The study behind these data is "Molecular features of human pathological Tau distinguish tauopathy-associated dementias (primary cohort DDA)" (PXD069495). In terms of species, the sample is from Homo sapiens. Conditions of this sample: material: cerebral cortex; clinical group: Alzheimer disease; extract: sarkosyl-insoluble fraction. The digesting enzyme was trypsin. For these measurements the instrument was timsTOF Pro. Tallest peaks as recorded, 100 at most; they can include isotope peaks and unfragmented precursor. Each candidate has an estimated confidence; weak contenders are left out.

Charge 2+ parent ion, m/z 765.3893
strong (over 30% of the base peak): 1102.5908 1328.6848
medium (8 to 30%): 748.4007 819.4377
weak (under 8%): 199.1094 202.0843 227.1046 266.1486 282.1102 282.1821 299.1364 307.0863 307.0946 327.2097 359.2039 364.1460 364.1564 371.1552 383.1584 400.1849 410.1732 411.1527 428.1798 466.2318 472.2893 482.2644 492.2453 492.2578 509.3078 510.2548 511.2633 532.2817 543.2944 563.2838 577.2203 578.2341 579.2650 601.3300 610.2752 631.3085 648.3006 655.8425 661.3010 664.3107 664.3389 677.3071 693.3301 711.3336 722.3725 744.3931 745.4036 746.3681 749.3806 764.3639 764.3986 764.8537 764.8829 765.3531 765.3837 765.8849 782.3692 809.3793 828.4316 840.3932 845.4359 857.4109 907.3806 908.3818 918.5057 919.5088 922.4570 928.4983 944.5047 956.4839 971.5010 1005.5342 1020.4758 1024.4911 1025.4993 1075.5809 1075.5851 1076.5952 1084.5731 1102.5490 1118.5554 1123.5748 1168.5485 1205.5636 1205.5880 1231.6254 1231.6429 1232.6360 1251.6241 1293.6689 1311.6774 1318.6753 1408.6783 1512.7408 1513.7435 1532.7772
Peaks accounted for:
199.11  internal-PE-CO
202.08  b(2)+
227.10  internal-PE
282.11  b(3)-NH3+
299.14  b(3)+
359.20  y(3)+
400.18  a(4)+
411.15  b(4)-NH3+
428.18  b(4)+
472.29  y(4)+
510.25  internal-PEPSV
601.33  y(5)+
631.31  internal-PSVAFE
655.84  y(12)-H2O++
711.33  b(7)+
748.40  y(6)+
765.38  precursor++
765.88  precursor++ isotope
782.37  b(8)+
819.44  y(7)+
918.51  y(8)+
919.51  y(8)+ isotope
1005.53  y(9)+
1084.57  y(10)-H2O+
1102.59  y(10)+
1231.63  y(11)+
1328.68  y(12)+
Likeliest peptide: SNPEPSVAFELPSR
Assignment confidence: 99%
Calculated mass: 1528.7522 Da
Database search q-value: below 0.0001
Measured neutral mass: 1528.764 Da